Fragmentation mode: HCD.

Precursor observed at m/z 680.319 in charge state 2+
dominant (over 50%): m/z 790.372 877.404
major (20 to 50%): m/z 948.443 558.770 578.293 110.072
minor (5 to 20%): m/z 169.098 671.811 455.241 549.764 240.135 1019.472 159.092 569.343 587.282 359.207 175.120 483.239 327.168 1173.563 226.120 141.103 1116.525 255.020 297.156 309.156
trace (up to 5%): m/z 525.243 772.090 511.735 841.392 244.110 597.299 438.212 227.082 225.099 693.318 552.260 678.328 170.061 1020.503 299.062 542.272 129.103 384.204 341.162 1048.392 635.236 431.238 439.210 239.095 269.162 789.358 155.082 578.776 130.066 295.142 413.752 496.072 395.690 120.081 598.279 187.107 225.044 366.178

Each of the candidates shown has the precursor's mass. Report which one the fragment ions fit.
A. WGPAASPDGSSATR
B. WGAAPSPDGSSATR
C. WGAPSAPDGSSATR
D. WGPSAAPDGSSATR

(A)
Counting the matched b and y ions gives 16 for A, 13 for B, 11 for C and 12 for D.

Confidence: firm
Explained peaks:
141.103,internal PA-CO
155.082,internal GP
159.092,immonium W
169.098,internal PA
175.120,y(1)
226.120,internal GPA
240.135,internal PAA
244.110,b(2)
297.156,internal GPAA
327.168,internal PAAS
341.162,b(3)
395.690,y(8)++
439.210,y(9)++
455.241,a(5)
483.239,b(5)
549.764,y(12)-H2O++
552.260,b(6)-H2O
558.770,y(12)++
578.293,y(6)
587.282,y(13)++
671.811,precursor-NH3++
693.318,y(7)
790.372,y(8)
877.404,y(9)
948.443,y(10)
1019.472,y(11)
1116.525,y(12)
1173.563,y(13)